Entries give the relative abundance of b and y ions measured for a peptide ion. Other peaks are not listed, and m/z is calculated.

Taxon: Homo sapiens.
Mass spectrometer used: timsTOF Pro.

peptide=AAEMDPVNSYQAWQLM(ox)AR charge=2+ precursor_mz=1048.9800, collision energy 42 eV
* 393.191 -> 458 [y3]
* 506.276 -> 808 [y4]
* 518.192 -> 999 [b5]
* 634.334 -> 397 [y5]
* 714.313 -> 579 [b7]
* 820.413 -> 587 [y6]
* 828.356 -> 381 [b8]
* 891.451 -> 663 [y7]
* 1019.509 -> 175 [y8]

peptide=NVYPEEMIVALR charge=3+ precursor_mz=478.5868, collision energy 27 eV
* 286.200 -> 432 [y5^2]
* 288.203 -> 259 [y2]
* 351.720 -> 477 [y6^2]
* 359.240 -> 419 [y3]
* 377.182 -> 201 [b3]
* 458.309 -> 999 [y4]
* 474.235 -> 374 [b4]
* 529.289 -> 485 [y9^2]
* 571.393 -> 876 [y5]
* 603.277 -> 567 [b5]
* 702.433 -> 111 [y6]
* 732.320 -> 214 [b6]
* 831.476 -> 214 [y7]
* 863.360 -> 325 [b7]
* 960.518 -> 259 [y8]
* 1057.571 -> 160 [y9]

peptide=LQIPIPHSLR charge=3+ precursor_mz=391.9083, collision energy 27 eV
* 305.177 -> 473 [y5^2]
* 375.235 -> 443 [y3]
* 512.294 -> 933 [y4]
* 609.347 -> 999 [y5]
* 722.431 -> 508 [y6]
* 819.484 -> 245 [y7]

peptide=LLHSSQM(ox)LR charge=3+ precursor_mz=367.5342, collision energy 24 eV
* 288.203 -> 467 [y2]
* 364.234 -> 625 [b3]
* 407.200 -> 647 [b7^2]
* 435.238 -> 331 [y3]
* 437.714 -> 999 [y7^2]
* 538.298 -> 474 [b5]
* 563.297 -> 395 [y4]
* 666.357 -> 489 [b6]
* 737.361 -> 244 [y6]
* 813.392 -> 719 [b7]
* 874.420 -> 288 [y7]

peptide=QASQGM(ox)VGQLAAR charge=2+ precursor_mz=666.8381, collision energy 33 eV
* 317.193 -> 383 [y3]
* 415.194 -> 807 [b4]
* 430.277 -> 541 [y4]
* 558.336 -> 999 [y5]
* 615.357 -> 691 [y6]
* 714.426 -> 533 [y7]
* 861.461 -> 583 [y8]
* 918.483 -> 325 [y9]
* 1046.541 -> 483 [y10]
* 1133.573 -> 658 [y11]

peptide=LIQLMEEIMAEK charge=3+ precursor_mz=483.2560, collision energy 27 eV
* 355.234 -> 985 [b3]
* 478.233 -> 594 [y4]
* 591.317 -> 999 [y5]
* 599.359 -> 972 [b5]
* 728.401 -> 567 [b6]
* 849.402 -> 972 [y7]
* 857.444 -> 472 [b7]